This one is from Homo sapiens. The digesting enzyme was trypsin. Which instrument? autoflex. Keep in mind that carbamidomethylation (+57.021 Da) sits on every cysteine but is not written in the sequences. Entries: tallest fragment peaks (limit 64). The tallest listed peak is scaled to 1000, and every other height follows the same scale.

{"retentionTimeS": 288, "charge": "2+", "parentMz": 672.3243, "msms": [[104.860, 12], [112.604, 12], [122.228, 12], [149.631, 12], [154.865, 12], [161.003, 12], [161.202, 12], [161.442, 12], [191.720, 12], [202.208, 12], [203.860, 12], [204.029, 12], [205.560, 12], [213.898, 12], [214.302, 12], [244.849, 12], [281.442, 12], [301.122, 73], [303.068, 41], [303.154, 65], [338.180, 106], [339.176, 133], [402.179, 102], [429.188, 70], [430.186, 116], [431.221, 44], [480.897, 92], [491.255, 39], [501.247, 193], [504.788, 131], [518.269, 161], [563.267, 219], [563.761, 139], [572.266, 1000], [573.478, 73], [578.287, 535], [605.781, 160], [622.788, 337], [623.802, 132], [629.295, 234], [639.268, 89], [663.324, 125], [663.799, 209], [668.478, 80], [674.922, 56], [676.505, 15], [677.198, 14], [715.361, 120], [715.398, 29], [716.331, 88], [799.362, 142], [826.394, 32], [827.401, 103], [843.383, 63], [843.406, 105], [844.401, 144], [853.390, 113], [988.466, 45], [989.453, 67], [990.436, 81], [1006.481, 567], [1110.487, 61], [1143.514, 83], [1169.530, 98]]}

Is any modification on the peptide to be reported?
Negative.

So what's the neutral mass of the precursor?
M = (m/z − 1.00728) × 2 = 1342.634 Da.

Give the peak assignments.
* 338.18 = b_3
* 429.19 = internal-HYQ
* 491.26 = y_4
* 501.25 = b_4
* 563.27 = y_9-H2O++
* 563.76 = y_9-NH3++
* 572.27 = y_9++
* 578.29 = y_5
* 622.79 = y_10++
* 629.30 = b_5
* 663.32 = parent-H2O++
* 843.41 = y_7
* 853.39 = b_7
* 988.47 = y_8-H2O
* 989.45 = y_8-NH3
* 1143.51 = y_9
* 1169.53 = b_10

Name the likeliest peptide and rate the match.
VTHYQHSSTQR
Estimated confidence: 99%
Alternative assignments: none found

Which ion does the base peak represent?
That peak, m/z 572.266, is y_9++: the last 9 residues (HYQHSSTQR), charge 2+.

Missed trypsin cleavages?
No site was missed.

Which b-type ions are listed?
b3, b4, b5, b7 and b10.

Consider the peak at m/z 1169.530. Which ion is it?
m/z 1169.530 is identified as b_10, representing the first 10 residues (VTHYQHSSTQ), charge 1+.